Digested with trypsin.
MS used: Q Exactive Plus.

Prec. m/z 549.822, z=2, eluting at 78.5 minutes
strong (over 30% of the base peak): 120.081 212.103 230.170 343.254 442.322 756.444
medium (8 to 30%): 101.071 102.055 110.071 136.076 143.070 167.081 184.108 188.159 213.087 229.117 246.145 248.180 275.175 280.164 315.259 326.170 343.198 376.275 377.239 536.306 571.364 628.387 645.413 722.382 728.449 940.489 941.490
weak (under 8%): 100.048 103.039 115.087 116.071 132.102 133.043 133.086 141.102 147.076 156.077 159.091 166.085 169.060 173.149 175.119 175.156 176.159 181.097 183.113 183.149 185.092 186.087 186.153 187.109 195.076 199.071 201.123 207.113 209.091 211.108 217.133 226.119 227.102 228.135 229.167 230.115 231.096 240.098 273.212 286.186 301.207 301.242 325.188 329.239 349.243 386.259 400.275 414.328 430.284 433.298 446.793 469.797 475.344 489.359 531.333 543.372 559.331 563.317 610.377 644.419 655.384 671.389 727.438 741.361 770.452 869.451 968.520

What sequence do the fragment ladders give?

Precursor m/z = 549.822, charge = 2+, neutral mass = 1097.629 Da.

In the y series, reading runs from the C-terminus and begins at water plus a proton (19.018):
y1 132.102: +113.084 = L/I
y2 246.145: +114.043 = N
y3 343.198: +97.053 = P
Gap between the last y ion and the whole peptide (MH+): 755.44 = an unassigned stretch

b ions read from the N-terminal end; the starting point is a proton (1.007):
b1 343.254: +342.247 = L/I with the terminal +229.16
b2 442.322: +99.068 = V
b3 571.364: +129.042 = E
b4 628.387: +57.023 = G
b5 756.444: +128.057 = Q
End of the b ladder to MH+ - H2O: 324.18 = an unassigned stretch

The peptide that matches is (tmt)-IVEGQPNL, with a calculated mass of 1097.628 Da. Caveat: nothing in these steps tells L from I.

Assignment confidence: very high, 99%
Peaks accounted for: Q immonium 101.07 | E immonium 102.06 | y1 132.10 | y2-H2O 228.14 | y2-NH3 229.12 | intact tag 230.17 | y2 246.15 | a1 315.26 | y3-H2O 325.19 | y3-NH3 326.17 | y3 343.20 | b1 343.25 | a2 414.33 | b2 442.32 | a3 543.37 | b3 571.36 | b4-H2O 610.38 | b4 628.39 | a5 728.45 | b5 756.44